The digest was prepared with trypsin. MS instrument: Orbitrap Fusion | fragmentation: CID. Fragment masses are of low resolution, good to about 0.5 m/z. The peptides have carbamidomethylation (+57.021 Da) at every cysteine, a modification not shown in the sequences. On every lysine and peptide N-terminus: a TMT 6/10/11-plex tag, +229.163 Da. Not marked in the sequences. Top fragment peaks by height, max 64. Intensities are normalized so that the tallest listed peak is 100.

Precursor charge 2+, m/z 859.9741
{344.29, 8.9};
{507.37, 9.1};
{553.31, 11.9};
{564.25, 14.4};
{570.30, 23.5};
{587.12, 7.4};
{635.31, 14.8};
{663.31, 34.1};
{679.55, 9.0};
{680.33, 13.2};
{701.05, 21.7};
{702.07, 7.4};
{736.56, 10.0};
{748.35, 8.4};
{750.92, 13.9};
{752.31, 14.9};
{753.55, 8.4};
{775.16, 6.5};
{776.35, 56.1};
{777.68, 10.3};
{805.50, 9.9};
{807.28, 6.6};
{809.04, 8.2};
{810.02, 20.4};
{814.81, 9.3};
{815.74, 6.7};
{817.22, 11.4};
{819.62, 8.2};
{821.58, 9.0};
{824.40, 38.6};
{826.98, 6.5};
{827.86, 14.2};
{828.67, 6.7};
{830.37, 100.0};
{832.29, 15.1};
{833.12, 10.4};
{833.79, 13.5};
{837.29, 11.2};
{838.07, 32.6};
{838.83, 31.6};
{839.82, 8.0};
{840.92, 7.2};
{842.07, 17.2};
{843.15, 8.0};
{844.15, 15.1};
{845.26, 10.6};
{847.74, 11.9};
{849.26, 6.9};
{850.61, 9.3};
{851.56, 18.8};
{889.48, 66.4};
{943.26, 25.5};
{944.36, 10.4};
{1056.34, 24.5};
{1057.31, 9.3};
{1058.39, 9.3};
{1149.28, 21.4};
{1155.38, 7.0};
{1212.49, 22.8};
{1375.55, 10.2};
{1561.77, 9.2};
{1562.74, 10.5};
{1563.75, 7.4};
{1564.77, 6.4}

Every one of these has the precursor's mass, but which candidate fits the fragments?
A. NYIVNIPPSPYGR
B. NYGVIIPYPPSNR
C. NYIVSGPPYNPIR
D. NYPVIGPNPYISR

The peptide is NYGVIIPYPPSNR (B). Per candidate, the matched b and y ions number 5 for A, 14 for B, 5 for C and 5 for D.

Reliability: very high
Annotation: y7 830.37; b6 889.48; b5 776.35; b4 663.31; y8 943.26; y9 1056.34; y5 570.30; y11 1212.49; a4 635.31; b3 564.25; y8 iso1 944.36; y12 1375.55; y9 iso1 1057.31; b2 507.37; b1 344.29; a5 748.35; y10 1155.38